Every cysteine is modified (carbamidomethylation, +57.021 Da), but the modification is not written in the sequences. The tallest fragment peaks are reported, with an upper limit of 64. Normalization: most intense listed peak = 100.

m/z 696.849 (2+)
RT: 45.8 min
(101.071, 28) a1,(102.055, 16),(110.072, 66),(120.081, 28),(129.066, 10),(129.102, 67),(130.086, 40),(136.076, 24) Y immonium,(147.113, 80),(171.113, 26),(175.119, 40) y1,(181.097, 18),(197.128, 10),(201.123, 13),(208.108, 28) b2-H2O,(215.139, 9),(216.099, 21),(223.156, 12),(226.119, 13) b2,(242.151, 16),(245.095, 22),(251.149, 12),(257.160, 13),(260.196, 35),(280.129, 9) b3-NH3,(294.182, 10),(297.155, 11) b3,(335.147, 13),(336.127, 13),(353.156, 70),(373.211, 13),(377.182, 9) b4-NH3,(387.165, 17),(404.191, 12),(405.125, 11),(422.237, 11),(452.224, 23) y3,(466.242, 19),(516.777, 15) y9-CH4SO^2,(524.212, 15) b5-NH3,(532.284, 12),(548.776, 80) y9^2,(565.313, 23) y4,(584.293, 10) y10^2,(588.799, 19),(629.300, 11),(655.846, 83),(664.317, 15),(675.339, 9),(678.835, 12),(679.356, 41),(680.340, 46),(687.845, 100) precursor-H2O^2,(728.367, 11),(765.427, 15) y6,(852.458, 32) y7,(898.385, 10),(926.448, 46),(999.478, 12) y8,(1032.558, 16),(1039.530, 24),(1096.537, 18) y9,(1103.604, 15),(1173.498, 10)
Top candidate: QPAPM[+15.9949]STVLYNR - high, 98%
PTMs: oxidation on M5; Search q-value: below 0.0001; From protein: NudC domain-containing protein 1 (NUDCD1, Q96RS6); Location: 522-533; Neutral mass: 1391.683 Da; Stretches of unproven order: Q1-P2, T7-V8, Y10-N11

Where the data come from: Origin (species): Homo sapiens. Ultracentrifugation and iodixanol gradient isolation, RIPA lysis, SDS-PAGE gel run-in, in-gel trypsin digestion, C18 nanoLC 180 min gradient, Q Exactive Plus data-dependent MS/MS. Digestion enzyme: trypsin. Spectra from Q Exactive Plus, fragmentation method HCD.